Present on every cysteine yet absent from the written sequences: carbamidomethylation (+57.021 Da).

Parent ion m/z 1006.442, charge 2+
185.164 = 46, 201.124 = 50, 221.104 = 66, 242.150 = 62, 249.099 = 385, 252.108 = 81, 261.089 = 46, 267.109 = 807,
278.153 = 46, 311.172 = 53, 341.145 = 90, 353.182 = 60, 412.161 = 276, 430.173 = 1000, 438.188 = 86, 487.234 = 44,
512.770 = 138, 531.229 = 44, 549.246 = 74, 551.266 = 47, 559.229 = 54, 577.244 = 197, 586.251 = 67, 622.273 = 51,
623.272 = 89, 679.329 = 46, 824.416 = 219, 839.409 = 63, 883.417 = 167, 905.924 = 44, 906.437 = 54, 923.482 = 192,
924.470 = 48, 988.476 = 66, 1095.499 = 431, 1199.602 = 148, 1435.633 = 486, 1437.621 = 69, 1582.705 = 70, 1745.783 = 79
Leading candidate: EHYFPQDPDFITDEMK
Probability: 90%
Modifications: none
Molecular formula: C91H126N20O30S
Monoisotopic mass: 2010.8669 Da
Matched intensity: 70%
Backbone bonds with an ion: 7 of 15
Order not fixed by the main ion series: E1-H2, P5-D7, P8-D9, F10-I11, T12-E14, M15-K16
Interpreted peaks: 249.099 [b2-H2O], 261.089 [int EM], 267.109 [b2], 278.153 [y2], 341.145 [int PQD], 412.161 [b3-H2O], 430.173 [b3], 549.246 [a4], 559.229 [b4-H2O], 577.244 [b4], 623.272 [y5], 883.417 [y7], 1095.499 [y9], 1435.633 [y12], 1582.705 [y13], 1745.783 [y14]

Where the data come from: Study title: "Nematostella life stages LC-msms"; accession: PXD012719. The sample is from Nematostella vectensis. Digestion was done with trypsin. Spectra were recorded on Q Exactive using HCD fragmentation.